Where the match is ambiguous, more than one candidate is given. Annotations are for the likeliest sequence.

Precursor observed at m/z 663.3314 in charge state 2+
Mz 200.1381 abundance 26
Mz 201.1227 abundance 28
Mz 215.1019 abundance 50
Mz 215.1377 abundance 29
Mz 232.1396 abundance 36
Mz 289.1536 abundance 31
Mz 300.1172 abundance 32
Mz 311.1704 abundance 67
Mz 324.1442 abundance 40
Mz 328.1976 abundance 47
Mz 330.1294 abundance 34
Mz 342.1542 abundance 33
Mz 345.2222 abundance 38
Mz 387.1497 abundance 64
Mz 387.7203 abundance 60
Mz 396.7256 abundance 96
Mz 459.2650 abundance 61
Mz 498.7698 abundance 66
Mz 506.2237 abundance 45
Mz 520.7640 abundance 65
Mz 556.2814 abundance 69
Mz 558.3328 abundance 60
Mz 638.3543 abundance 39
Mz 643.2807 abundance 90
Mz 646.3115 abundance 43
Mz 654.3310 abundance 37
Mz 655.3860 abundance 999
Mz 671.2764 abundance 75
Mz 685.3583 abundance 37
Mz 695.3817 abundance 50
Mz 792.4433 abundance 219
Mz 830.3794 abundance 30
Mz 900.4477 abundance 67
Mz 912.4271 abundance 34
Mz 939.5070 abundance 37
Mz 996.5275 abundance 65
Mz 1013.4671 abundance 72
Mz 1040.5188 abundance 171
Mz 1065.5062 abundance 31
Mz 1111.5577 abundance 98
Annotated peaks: {"y6": 655.3860, "y7": 792.4433, "y10": 1111.5577, "y7^2": 396.7256, "a6": 643.2807, "b6": 671.2764, "y10^2": 556.2814, "int. PVN": 311.1704, "y9^2": 498.7698, "y9": 996.5275, "b4": 387.1497, "y4": 459.2650, "y5": 558.3328, "b2": 215.1019, "y6^2": 328.1976, "y6-17": 638.3543, "y3": 345.2222, "parent-18^2": 654.3310, "y8": 939.5070, "y2": 232.1396, "b3": 330.1294, "int. GFH": 342.1542}
Ranked matches:
  DVDGFHPVNIGR, 99%
Modifications: none
Calculated mass: 1324.6524 Da
Precursor mass error: -3.1 ppm
Matched intensity: 73%
Cleavages seen: 9 of 11
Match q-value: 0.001
Neutral mass: 1324.648 Da
Stretches of unproven order: D1-V2, G11-R12

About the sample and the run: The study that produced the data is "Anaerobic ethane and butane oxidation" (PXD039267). Recorded for this sample: organism: enrichment culture dominated by Candidatus Alkanivorans nitratireducens; material: enrichment culture cells; treatment: butane and nitrate; time: Phase 1 (nitrate reduction); setting: anaerobic bioreactor. Protein cleavage by trypsin. The mass spectrometer used was Q Exactive, with HCD as the fragmentation method.